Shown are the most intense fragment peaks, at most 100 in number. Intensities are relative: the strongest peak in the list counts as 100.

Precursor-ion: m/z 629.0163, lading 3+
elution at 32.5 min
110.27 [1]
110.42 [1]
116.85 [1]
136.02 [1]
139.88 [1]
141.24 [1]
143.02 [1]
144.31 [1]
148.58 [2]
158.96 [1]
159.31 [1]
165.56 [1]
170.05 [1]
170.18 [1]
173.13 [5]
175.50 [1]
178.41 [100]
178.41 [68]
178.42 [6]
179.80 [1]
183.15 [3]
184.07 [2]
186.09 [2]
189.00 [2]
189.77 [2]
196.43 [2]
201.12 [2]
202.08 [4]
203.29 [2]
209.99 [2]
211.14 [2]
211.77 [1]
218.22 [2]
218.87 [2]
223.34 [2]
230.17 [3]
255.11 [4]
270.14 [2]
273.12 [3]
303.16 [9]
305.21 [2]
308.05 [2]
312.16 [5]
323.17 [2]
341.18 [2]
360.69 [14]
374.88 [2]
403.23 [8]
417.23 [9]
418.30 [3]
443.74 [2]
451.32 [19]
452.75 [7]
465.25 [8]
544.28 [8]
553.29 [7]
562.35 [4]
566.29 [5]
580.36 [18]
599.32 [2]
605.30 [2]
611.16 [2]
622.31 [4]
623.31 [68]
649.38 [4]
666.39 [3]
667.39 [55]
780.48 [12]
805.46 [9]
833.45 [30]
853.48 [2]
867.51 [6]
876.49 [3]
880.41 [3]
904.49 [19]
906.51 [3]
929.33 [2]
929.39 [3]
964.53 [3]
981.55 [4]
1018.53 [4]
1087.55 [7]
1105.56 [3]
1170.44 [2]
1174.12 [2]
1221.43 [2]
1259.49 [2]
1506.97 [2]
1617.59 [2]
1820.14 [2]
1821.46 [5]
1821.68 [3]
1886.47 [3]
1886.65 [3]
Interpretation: (tmtpro)-C(cam)TGPLANSLSEK(tmtpro)
Conf.: 99%
Modified residues: a TMTpro tag on the N-terminus, carbamidomethylation on C1 and a TMTpro tag on K12
Error: -0.1 ppm
Matched intensity: 48%
Cleavages seen: 10 of 11
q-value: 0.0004
Protein: E3 ubiquitin-protein ligase CBL-B (CBLB, Q13191)
Taxon: Homo sapiens
Neutral mass: 1884.027 Da
Stretches of unproven order: P4-L5
Ion assignments: y1 451.32; y2 580.36; y3 667.39; y4 780.48; y5 867.51; y6 981.55; b1 465.25; b2 566.29; b3 623.31; b5 833.45; b6 904.49; b7 1018.53; b8 1105.56; y2-H2O 562.35; y3-H2O 649.38; y6-NH3 964.53; b3-H2O 605.30; b8-H2O 1087.55; a5 805.46; a6 876.49; internal SL-CO 173.13; internal PL-CO 183.15; internal NS-H2O 184.07; internal AN 186.09; internal SL 201.12; internal NS 202.08; internal PL 211.14; internal ANS-H2O 255.11; internal ANS 273.12; intact tag 305.21

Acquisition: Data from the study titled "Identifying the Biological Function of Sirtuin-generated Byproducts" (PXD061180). Source species: Homo sapiens. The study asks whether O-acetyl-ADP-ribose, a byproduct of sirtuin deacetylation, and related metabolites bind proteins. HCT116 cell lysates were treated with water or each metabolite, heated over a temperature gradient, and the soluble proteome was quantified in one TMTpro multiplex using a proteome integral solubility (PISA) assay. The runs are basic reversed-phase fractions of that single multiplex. Proteolysis was carried out with trypsin. For these measurements the instrument was Orbitrap Fusion Lumos and fragmentation was done by HCD.